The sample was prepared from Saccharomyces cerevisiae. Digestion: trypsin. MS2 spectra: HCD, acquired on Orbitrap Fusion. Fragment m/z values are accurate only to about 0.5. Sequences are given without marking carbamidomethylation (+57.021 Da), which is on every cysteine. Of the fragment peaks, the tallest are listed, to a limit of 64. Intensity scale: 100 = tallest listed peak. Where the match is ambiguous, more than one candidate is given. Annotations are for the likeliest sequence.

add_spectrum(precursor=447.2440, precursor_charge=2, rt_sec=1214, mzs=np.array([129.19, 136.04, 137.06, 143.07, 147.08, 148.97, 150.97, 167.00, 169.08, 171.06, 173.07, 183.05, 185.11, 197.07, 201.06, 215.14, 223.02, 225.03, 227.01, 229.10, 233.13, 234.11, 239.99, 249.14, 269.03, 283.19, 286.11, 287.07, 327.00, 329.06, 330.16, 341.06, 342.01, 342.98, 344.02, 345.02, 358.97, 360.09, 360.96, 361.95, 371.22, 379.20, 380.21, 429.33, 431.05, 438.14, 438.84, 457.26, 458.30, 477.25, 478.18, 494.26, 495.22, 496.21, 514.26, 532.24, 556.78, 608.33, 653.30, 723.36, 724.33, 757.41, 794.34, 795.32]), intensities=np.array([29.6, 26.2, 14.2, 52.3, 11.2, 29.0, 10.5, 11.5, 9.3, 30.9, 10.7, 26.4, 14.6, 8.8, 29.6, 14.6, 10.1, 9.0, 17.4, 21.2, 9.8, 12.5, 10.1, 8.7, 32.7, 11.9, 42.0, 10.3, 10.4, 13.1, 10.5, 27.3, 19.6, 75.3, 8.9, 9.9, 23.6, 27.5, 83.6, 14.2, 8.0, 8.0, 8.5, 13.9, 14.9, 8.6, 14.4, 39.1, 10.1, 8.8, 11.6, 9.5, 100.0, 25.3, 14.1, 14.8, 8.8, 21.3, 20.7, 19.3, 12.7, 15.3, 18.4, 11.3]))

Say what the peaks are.
* 269.03 = y2
* 495.22 = y4
* 608.33 = y5
* 723.36 = y6
* 794.34 = y7
* 171.06 = b2
* 286.11 = b3
* 477.25 = y4-H2O
* 143.07 = a2
* 371.22 = a4
* 478.18 = b5-H2O or y4-NH3
* 438.14 = parent-H2O^2
* 795.32 = y7 iso1

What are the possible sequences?
VADIPENK[+8.0142] (confidence 99%)

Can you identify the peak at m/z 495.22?
The peak at m/z 495.22 is the ion y4, which here means the last 4 residues (PENK), charge 1+.

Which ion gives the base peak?
What appears at m/z 495.22 is y4, namely the last 4 residues (PENK), charge 1+.

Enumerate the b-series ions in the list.
b2 and b3.